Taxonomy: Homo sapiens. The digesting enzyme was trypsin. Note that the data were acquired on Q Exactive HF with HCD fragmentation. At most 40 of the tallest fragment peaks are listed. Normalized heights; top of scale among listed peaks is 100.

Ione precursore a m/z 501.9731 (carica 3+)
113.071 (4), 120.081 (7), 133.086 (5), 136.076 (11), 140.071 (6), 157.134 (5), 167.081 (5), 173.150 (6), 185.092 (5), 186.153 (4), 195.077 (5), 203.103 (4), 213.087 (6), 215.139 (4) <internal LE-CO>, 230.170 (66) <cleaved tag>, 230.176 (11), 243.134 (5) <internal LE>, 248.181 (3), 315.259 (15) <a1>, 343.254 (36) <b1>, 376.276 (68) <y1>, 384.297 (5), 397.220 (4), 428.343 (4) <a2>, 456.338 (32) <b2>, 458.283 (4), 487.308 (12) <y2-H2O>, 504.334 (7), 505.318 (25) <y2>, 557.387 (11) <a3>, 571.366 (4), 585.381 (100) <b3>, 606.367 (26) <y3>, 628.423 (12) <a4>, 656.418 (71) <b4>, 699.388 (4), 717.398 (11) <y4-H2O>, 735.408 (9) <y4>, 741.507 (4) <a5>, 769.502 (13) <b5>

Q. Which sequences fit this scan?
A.
  (tmt)-ILEALETEK(tmt) (confidence 0.99)

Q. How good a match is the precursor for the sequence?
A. Calculation gives m/z 501.9727, hence an error of +0.9 ppm.